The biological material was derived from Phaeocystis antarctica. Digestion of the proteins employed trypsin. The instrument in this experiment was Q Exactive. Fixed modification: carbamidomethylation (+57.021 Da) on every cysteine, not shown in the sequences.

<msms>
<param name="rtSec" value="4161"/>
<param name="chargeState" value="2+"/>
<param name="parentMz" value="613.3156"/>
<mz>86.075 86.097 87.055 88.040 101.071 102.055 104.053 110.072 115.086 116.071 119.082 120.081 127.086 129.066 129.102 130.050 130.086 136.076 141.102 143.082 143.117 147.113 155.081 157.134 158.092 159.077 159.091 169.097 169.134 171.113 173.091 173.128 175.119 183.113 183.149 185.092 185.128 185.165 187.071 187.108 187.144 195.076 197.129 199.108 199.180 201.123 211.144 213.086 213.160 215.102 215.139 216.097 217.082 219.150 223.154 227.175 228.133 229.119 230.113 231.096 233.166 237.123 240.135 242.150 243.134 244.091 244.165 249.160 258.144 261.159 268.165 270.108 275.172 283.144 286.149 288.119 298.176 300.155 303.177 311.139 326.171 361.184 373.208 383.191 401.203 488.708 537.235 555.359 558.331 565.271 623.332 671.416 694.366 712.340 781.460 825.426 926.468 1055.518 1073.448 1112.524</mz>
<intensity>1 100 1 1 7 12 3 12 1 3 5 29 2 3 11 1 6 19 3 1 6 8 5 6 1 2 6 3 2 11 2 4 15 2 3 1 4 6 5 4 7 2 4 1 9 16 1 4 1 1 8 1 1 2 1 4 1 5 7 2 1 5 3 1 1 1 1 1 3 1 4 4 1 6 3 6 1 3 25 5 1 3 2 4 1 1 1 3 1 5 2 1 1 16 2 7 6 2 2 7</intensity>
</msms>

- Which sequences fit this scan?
  IGETLFFDQR
Confidence: 99%
Runners-up: none close

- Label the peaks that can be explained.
  86.097 [imm(L/I)] | 88.040 [imm(D)] | 101.071 [imm(Q)] | 102.055 [imm(E)] | 120.081 [imm(F)] | 143.117 [a2] | 158.092 [y1-NH3] | 159.077 [int(GE-CO)] | 171.113 [b2] | 175.119 [y1] | 187.071 [int(GE)] | 187.144 [int(TL-CO)] | 197.129 [int(TL-H2O)] | 213.086 [int(ET-H2O)] | 215.139 [int(TL)] | 216.097 [int(DQ-CO)] | 231.096 [int(ET)] | 233.166 [int(LF-CO)] | 244.091 [int(DQ)] | 261.159 [int(LF)] | 270.108 [int(GET-H2O)] | 286.149 [y2-NH3] | 288.119 [int(GET)] | 300.155 [b3] | 303.177 [y2] | 373.208 [a4] | 383.191 [b4-H2O] | 401.203 [b4] | 565.271 [y4] | 712.340 [y5] | 825.426 [y6] | 926.468 [y7] | 1055.518 [y8]

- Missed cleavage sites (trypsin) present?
  No.

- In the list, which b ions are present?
  b2, b3 and b4.